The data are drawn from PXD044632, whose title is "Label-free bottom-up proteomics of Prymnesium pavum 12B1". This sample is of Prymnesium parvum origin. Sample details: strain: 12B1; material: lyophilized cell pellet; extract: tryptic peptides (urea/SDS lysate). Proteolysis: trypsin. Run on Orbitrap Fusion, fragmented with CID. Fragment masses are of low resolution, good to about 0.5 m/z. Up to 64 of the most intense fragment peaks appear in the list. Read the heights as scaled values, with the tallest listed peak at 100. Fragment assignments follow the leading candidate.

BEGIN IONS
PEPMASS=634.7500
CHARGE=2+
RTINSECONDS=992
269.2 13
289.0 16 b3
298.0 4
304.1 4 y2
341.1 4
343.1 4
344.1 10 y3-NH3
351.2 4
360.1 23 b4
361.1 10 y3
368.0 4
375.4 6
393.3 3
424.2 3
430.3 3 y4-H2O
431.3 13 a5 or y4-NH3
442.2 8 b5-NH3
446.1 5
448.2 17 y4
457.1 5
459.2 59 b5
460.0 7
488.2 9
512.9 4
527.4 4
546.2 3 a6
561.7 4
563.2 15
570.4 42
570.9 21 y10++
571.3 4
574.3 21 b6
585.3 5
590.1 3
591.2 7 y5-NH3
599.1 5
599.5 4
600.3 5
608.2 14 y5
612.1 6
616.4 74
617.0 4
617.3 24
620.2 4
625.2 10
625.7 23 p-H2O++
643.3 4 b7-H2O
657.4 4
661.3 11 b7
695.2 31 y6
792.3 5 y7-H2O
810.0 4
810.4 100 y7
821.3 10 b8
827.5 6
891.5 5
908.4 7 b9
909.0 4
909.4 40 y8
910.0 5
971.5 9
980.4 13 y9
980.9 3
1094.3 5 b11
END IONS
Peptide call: GAC[Carbamidomethyl]AVDSC[Carbamidomethyl]SGER (99%)
Bonds covered: 10 of 11 | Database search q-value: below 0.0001 | Protein match: Methyltransferase FkbM domain-containing protein (AB1Y20_004133, A0AB34J6S1) | Protein positions: 433-444 | Protein's organism: Prymnesium parvum | Residues whose order the peaks leave open: G1-A2